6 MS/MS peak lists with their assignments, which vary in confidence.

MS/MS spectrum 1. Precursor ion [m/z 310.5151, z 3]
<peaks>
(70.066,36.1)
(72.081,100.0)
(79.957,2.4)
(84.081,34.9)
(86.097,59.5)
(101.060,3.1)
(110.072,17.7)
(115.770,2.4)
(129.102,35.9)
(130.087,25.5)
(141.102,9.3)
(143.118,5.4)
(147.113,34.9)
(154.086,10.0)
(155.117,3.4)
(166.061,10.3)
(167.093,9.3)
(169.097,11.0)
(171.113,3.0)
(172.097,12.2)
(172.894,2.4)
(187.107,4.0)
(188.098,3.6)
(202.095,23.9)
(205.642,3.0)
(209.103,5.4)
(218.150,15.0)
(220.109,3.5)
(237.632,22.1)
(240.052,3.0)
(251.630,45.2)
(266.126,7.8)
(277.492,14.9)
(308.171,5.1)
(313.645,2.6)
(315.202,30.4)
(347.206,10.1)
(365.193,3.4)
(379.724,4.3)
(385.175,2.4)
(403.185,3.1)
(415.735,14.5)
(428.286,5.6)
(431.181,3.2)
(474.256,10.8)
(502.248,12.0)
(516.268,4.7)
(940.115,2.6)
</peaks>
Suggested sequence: VHAH(+57.02)LPAK, fair, 65%
Fragment annotation:
<peaks>
(70.066,36.1) = imm P
(72.081,100.0) = imm V
(79.957,2.4) = ?
(84.081,34.9) = imm K-NH3
(86.097,59.5) = imm L/I
(101.060,3.1) = ?
(110.072,17.7) = imm H
(115.770,2.4) = ?
(129.102,35.9) = y1-H2O
(130.087,25.5) = y1-NH3
(141.102,9.3) = internal PA-CO
(143.118,5.4) = ?
(147.113,34.9) = y1
(154.086,10.0) = ?
(155.117,3.4) = ?
(166.061,10.3) = ?
(167.093,9.3) = ?
(169.097,11.0) = internal PA
(171.113,3.0) = ?
(172.097,12.2) = ?
(172.894,2.4) = ?
(187.107,4.0) = ?
(188.098,3.6) = ?
(202.095,23.9) = ?
(205.642,3.0) = ?
(209.103,5.4) = internal HA
(218.150,15.0) = y2
(220.109,3.5) = ?
(237.632,22.1) = ?
(240.052,3.0) = ?
(251.630,45.2) = b4²⁺
(266.126,7.8) = internal AH(+57.02)
(277.492,14.9) = y7³⁺
(308.171,5.1) = b3
(313.645,2.6) = ?
(315.202,30.4) = y3
(347.206,10.1) = y6²⁺
(365.193,3.4) = ?
(379.724,4.3) = ?
(385.175,2.4) = ?
(403.185,3.1) = internal HAH(+57.02)
(415.735,14.5) = y7²⁺
(428.286,5.6) = y4
(431.181,3.2) = ?
(474.256,10.8) = a4
(502.248,12.0) = b4
(516.268,4.7) = internal HAH(+57.02)L
(940.115,2.6) = ?
</peaks>

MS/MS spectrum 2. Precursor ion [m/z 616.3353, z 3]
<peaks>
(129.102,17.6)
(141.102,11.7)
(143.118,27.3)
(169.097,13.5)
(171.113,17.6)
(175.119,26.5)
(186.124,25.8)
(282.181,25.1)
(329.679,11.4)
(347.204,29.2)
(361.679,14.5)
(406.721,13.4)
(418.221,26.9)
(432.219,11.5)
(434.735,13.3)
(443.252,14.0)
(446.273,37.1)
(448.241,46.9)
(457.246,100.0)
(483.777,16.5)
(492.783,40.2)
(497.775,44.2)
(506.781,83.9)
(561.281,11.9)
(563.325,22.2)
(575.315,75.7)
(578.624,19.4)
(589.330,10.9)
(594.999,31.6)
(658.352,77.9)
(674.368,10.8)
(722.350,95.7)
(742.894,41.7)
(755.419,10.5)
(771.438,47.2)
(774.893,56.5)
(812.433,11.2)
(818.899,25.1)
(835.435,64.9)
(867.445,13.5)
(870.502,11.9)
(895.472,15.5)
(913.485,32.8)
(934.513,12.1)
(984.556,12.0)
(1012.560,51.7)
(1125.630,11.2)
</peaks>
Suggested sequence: LK(+57.02)GRDQGTVIM(+15.99)EVTAR, speculative, 25% or (+57.02)-LKGRDQGTVIM(+15.99)EVTAR, speculative, 15%
Fragment annotation (top candidate):
<peaks>
(129.102,17.6) = ?
(141.102,11.7) = b2-H2O²⁺
(143.118,27.3) = ?
(169.097,13.5) = ?
(171.113,17.6) = ?
(175.119,26.5) = y1
(186.124,25.8) = ?
(282.181,25.1) = b2-NH3
(329.679,11.4) = y6-CH4SO²⁺
(347.204,29.2) = y3
(361.679,14.5) = y6²⁺
(406.721,13.4) = b7²⁺
(418.221,26.9) = y7²⁺
(432.219,11.5) = ?
(434.735,13.3) = ?
(443.252,14.0) = ?
(446.273,37.1) = y4
(448.241,46.9) = b8-H2O²⁺
(457.246,100.0) = b8²⁺
(483.777,16.5) = ?
(492.783,40.2) = ?
(497.775,44.2) = b9-H2O²⁺
(506.781,83.9) = b9²⁺
(561.281,11.9) = ?
(563.325,22.2) = b10²⁺
(575.315,75.7) = y5
(578.624,19.4) = ?
(589.330,10.9) = ?
(594.999,31.6) = prec-CH4SO³⁺
(658.352,77.9) = y6-CH4SO
(674.368,10.8) = ?
(722.350,95.7) = y6
(742.894,41.7) = y14-CH4SO²⁺
(755.419,10.5) = b6
(771.438,47.2) = y7-CH4SO
(774.893,56.5) = y14²⁺
(812.433,11.2) = b7
(818.899,25.1) = ?
(835.435,64.9) = y7
(867.445,13.5) = y15²⁺
(870.502,11.9) = y8-CH4SO
(895.472,15.5) = b8-H2O
(913.485,32.8) = b8
(934.513,12.1) = ?
(984.556,12.0) = a9
(1012.560,51.7) = b9
(1125.630,11.2) = b10
</peaks>

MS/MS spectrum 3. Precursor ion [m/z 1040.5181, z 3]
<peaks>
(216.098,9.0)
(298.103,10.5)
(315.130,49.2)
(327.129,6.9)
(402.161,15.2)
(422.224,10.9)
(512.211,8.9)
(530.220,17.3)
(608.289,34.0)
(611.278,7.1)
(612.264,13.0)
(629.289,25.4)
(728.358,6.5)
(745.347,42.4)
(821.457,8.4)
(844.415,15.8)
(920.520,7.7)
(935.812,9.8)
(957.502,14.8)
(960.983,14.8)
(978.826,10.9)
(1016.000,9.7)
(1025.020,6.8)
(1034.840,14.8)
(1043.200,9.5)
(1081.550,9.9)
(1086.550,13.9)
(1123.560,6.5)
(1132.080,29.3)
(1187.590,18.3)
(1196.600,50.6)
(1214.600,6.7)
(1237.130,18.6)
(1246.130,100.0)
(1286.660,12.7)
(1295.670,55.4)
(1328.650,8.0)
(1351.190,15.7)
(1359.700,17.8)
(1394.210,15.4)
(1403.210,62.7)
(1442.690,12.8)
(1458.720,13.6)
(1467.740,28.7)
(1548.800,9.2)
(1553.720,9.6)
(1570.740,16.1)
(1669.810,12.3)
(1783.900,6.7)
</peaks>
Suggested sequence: NAESQVVETLQ(+0.98)HLVQNNQELVHGESTSK, tentative, 40% or NAESQVVETLQHLVQ(+0.98)NNQELVHGESTSK, speculative, 30% or NAESQVVETLQHLVQN(+0.98)NQELVHGESTSK, speculative, 10%
Fragment annotation (top candidate):
<peaks>
(216.098,9.0) = internal SQ
(298.103,10.5) = b3-NH3
(315.130,49.2) = b3
(327.129,6.9) = ?
(402.161,15.2) = b4
(422.224,10.9) = y4
(512.211,8.9) = b5-H2O
(530.220,17.3) = b5
(608.289,34.0) = y6
(611.278,7.1) = b6-H2O
(612.264,13.0) = b6-NH3
(629.289,25.4) = b6
(728.358,6.5) = b7
(745.347,42.4) = y7
(821.457,8.4) = ?
(844.415,15.8) = y8
(920.520,7.7) = ?
(935.812,9.8) = y25³⁺
(957.502,14.8) = y9
(960.983,14.8) = ?
(978.826,10.9) = y26³⁺
(1016.000,9.7) = y18-H2O²⁺
(1025.020,6.8) = y18²⁺
(1034.840,14.8) = prec-NH3³⁺
(1043.200,9.5) = ?
(1081.550,9.9) = y19²⁺
(1086.550,13.9) = y10
(1123.560,6.5) = y20-NH3²⁺
(1132.080,29.3) = y20²⁺
(1187.590,18.3) = y21-H2O²⁺
(1196.600,50.6) = y21²⁺
(1214.600,6.7) = y11
(1237.130,18.6) = y22-H2O²⁺
(1246.130,100.0) = y22²⁺
(1286.660,12.7) = y23-H2O²⁺
(1295.670,55.4) = y23²⁺
(1328.650,8.0) = y12
(1351.190,15.7) = y24-NH3²⁺
(1359.700,17.8) = y24²⁺
(1394.210,15.4) = y25-H2O²⁺
(1403.210,62.7) = y25²⁺
(1442.690,12.8) = y13
(1458.720,13.6) = y26-H2O²⁺
(1467.740,28.7) = y26²⁺
(1548.800,9.2) = ?
(1553.720,9.6) = y14-NH3
(1570.740,16.1) = y14
(1669.810,12.3) = y15
(1783.900,6.7) = ?
</peaks>

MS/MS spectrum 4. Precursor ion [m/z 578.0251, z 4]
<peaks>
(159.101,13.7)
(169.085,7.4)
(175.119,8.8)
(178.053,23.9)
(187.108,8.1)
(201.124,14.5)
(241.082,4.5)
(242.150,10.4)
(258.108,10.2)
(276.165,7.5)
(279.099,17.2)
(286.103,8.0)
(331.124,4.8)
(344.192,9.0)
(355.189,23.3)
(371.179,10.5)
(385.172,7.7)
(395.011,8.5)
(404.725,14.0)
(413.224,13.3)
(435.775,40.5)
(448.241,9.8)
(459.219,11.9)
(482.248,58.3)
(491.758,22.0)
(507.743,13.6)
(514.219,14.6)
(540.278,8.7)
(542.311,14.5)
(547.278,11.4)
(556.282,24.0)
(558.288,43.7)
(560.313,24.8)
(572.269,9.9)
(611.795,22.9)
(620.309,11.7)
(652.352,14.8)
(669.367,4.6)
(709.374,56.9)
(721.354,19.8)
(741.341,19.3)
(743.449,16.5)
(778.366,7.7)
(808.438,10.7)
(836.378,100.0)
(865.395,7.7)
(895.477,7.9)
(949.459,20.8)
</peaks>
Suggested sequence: KSQN(+0.98)VYDLQEDSISGVC(+57.02)HTK, fair, 65%
Fragment annotation:
<peaks>
(159.101,13.7) = ?
(169.085,7.4) = ?
(175.119,8.8) = ?
(178.053,23.9) = ?
(187.108,8.1) = ?
(201.124,14.5) = ?
(241.082,4.5) = ?
(242.150,10.4) = ?
(258.108,10.2) = ?
(276.165,7.5) = ?
(279.099,17.2) = ?
(286.103,8.0) = ?
(331.124,4.8) = internal SQN(+0.98)
(344.192,9.0) = b3
(355.189,23.3) = ?
(371.179,10.5) = ?
(385.172,7.7) = ?
(395.011,8.5) = ?
(404.725,14.0) = ?
(413.224,13.3) = ?
(435.775,40.5) = ?
(448.241,9.8) = ?
(459.219,11.9) = b4
(482.248,58.3) = ?
(491.758,22.0) = ?
(507.743,13.6) = ?
(514.219,14.6) = ?
(540.278,8.7) = b5-H2O
(542.311,14.5) = ?
(547.278,11.4) = ?
(556.282,24.0) = ?
(558.288,43.7) = b5
(560.313,24.8) = ?
(572.269,9.9) = ?
(611.795,22.9) = ?
(620.309,11.7) = ?
(652.352,14.8) = ?
(669.367,4.6) = ?
(709.374,56.9) = ?
(721.354,19.8) = b6
(741.341,19.3) = ?
(743.449,16.5) = ?
(778.366,7.7) = ?
(808.438,10.7) = ?
(836.378,100.0) = b7
(865.395,7.7) = ?
(895.477,7.9) = ?
(949.459,20.8) = b8
</peaks>

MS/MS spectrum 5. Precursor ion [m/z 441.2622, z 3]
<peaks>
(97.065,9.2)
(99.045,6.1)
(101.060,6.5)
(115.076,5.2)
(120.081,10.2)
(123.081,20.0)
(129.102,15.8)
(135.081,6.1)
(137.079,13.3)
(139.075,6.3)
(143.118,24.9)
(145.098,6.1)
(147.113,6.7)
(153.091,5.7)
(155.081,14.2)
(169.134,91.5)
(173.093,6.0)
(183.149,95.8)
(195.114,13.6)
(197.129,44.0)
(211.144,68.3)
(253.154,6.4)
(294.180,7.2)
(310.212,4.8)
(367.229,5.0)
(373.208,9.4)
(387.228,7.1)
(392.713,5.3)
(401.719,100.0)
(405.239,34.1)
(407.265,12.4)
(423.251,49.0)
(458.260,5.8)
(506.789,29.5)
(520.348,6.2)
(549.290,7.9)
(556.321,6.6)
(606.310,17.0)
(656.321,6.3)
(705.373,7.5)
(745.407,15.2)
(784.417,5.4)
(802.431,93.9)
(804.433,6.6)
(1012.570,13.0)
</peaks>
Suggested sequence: LPVPIPVGH(+57.02)HAK, speculative, 35% or LPVPIPVGHH(+57.02)AK, speculative, 35%
Fragment annotation (top candidate):
<peaks>
(97.065,9.2) = ?
(99.045,6.1) = ?
(101.060,6.5) = ?
(115.076,5.2) = ?
(120.081,10.2) = ?
(123.081,20.0) = ?
(129.102,15.8) = y1-H2O
(135.081,6.1) = ?
(137.079,13.3) = ?
(139.075,6.3) = ?
(143.118,24.9) = ?
(145.098,6.1) = ?
(147.113,6.7) = y1
(153.091,5.7) = ?
(155.081,14.2) = ?
(169.134,91.5) = internal PV-CO
(173.093,6.0) = ?
(183.149,95.8) = a2
(195.114,13.6) = ?
(197.129,44.0) = internal PV
(211.144,68.3) = b2
(253.154,6.4) = ?
(294.180,7.2) = internal PVP
(310.212,4.8) = b3
(367.229,5.0) = ?
(373.208,9.4) = ?
(387.228,7.1) = ?
(392.713,5.3) = ?
(401.719,100.0) = y7²⁺
(405.239,34.1) = ?
(407.265,12.4) = b4
(423.251,49.0) = ?
(458.260,5.8) = y8²⁺
(506.789,29.5) = y9²⁺
(520.348,6.2) = b5
(549.290,7.9) = y4
(556.321,6.6) = y10²⁺
(606.310,17.0) = y5
(656.321,6.3) = internal PVGH(+57.02)HA
(705.373,7.5) = y6
(745.407,15.2) = ?
(784.417,5.4) = ?
(802.431,93.9) = y7
(804.433,6.6) = ?
(1012.570,13.0) = y9
</peaks>

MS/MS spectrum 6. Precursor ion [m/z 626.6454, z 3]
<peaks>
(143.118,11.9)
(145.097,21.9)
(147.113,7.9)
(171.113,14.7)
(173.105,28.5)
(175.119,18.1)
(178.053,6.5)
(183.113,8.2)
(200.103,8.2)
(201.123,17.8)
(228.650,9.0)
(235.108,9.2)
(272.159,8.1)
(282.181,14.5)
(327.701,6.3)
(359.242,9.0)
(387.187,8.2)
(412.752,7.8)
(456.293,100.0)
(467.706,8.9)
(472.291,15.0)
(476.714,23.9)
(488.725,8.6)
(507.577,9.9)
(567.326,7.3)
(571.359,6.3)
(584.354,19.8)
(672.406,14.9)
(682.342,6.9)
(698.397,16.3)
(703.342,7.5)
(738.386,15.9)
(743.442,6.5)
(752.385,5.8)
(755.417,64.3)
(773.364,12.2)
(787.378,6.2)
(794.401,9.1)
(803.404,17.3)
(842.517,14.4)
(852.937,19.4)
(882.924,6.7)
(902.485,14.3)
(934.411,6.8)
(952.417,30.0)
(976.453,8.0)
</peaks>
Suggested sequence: INM(+15.99)KAETGN(+0.98)FGNQPALR, good, 85% or IN(+0.98)M(+15.99)KAETGNFGNQPALR, speculative, 5%
Molecular formula: C79H128N24O27S
Mass error: +2.2 ppm
Explained intensity: 47%
Backbone bonds with an ion: 10 of 16
Residues the ladder does not order: N2-M3, K4-E6, T7-N9, A15-L16
Fragment annotation (top candidate):
<peaks>
(143.118,11.9) = ?
(145.097,21.9) = ?
(147.113,7.9) = ?
(171.113,14.7) = ?
(173.105,28.5) = ?
(175.119,18.1) = y1
(178.053,6.5) = ?
(183.113,8.2) = ?
(200.103,8.2) = ?
(201.123,17.8) = ?
(228.650,9.0) = y4²⁺
(235.108,9.2) = ?
(272.159,8.1) = ?
(282.181,14.5) = internal PAL
(327.701,6.3) = ?
(359.242,9.0) = y3
(387.187,8.2) = ?
(412.752,7.8) = ?
(456.293,100.0) = y4
(467.706,8.9) = ?
(472.291,15.0) = ?
(476.714,23.9) = ?
(488.725,8.6) = b9²⁺
(507.577,9.9) = ?
(567.326,7.3) = y5-NH3
(571.359,6.3) = ?
(584.354,19.8) = y5
(672.406,14.9) = ?
(682.342,6.9) = ?
(698.397,16.3) = y6
(703.342,7.5) = b6
(738.386,15.9) = y7-NH3
(743.442,6.5) = ?
(752.385,5.8) = y14²⁺
(755.417,64.3) = y7
(773.364,12.2) = ?
(787.378,6.2) = b7-NH3
(794.401,9.1) = ?
(803.404,17.3) = ?
(842.517,14.4) = ?
(852.937,19.4) = ?
(882.924,6.7) = y16²⁺
(902.485,14.3) = y8
(934.411,6.8) = ?
(952.417,30.0) = ?
(976.453,8.0) = b9
</peaks>

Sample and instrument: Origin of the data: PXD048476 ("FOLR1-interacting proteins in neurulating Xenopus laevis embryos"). Sample origin: Xenopus laevis. The study asks how folate receptor 1 (FOLR1) acts during neural tube formation beyond its role in folate transport. FOLR1 was immunoprecipitated from lysates of neurulating Xenopus laevis embryos, and the co-precipitated proteins were identified by LC-MS/MS. Control immunoprecipitations used anti-GFP antibody or normal rabbit IgG. Stage 16 embryo lysates; FOLR1 immunoprecipitation with cross-linked protein G beads; short SDS-PAGE run; in-gel trypsin digestion; nanoLC C18 separation on Q Exactive Plus; top 15 HCD data-dependent acquisition; X! Tandem search. The peptides result from digestion with trypsin.